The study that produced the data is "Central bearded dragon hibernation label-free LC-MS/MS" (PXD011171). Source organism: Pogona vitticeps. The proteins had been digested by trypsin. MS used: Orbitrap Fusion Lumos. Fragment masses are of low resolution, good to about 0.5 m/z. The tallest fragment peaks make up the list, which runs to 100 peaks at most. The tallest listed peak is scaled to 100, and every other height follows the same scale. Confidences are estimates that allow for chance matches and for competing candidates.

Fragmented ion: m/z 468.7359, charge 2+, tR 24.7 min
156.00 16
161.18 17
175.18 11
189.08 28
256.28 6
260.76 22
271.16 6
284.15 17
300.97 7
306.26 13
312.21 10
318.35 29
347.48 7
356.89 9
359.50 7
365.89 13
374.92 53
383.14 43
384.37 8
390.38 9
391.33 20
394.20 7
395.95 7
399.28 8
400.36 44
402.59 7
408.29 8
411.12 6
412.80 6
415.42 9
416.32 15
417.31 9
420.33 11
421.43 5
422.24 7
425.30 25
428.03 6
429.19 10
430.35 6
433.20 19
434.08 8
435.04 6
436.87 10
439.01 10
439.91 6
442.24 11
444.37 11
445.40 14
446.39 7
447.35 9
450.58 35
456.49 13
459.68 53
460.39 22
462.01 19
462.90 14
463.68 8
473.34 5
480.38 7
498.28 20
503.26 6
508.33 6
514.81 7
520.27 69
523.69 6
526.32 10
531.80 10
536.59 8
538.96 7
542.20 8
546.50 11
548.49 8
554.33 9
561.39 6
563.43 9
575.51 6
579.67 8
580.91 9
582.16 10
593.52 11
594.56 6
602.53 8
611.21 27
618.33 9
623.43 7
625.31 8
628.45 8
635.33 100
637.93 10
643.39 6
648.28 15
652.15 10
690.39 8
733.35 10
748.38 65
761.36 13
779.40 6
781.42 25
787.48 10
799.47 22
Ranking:
1. STLADHHR (prob. 0.75)
2. STLDAHHR (prob. 0.15)
These differ by one swap of neighbours.
Neutral mass: 935.457 Da
Peak annotations, taking the likeliest candidate: 175.18 y1 | 312.21 y2 | 635.33 y5 | 318.35 y5²⁺ | 748.38 y6 | 374.92 y6²⁺ | 189.08 b2 | 625.31 b6 | 284.15 b3-H2O | 161.18 a2 | 459.68 p-H2O²⁺